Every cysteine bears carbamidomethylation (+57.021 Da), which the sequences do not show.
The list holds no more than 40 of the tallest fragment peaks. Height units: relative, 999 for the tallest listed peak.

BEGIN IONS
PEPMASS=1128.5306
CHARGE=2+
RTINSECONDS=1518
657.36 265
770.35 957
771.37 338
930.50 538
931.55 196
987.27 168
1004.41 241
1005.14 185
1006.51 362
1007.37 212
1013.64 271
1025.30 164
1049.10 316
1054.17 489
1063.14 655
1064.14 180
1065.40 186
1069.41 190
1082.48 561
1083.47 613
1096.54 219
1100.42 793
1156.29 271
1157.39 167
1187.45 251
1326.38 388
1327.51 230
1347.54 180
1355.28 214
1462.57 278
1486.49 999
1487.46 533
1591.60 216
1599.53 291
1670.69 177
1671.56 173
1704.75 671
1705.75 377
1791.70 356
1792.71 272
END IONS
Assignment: TKDLQAICGISCDELSSM(ox)VL
Estimated probability: 99%
Other contenders: none
PTMs: oxidation on M18
Monoisotopic mass: 2255.0484 Da
Explained intensity: 79%
Cleavages seen: 13 of 19
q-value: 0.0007
Protein match: Thrombospondin-1 (THBS1, P07996)
Protein positions: 263-282
Protein's organism: Homo sapiens
Peptide ends: one end was not made by the enzyme
Residues the ladder does not order: T1-Q5, S17-V19
Peak assignments:
1069.41	y9+
1156.29	y10+
1326.38	y12+
1486.49	y13+
1599.53	y14+
1670.69	y15+
657.36	b6+
770.35	b7+
930.50	b8+
987.27	b9+
1100.42	b10+
1187.45	b11+
1347.54	b12+
1462.57	b13+
1591.60	b14+
1704.75	b15+
1791.70	b16+
1063.14	b19++
1082.48	b10-H2O+
1083.47	b10-NH3+
771.37	b7+ 13C
931.55	b8+ 13C
1157.39	y10+ 13C
1327.51	y12+ 13C
1487.46	y13+ 13C
1671.56	y15+ 13C
1705.75	b15+ 13C
1792.71	b16+ 13C

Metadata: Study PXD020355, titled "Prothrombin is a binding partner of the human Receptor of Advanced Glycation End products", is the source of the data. The sample was prepared from Homo sapiens. The sample: material: plasma; extract: pull-down eluate, SDS-PAGE gel band, trypsin and chymotrypsin in-gel digest; fraction: gel spot 61. Peptides were generated by digestion with trypsin. MS2 spectra: CID, acquired on LTQ Orbitrap. Fragment masses are of low resolution, good to about 0.5 m/z.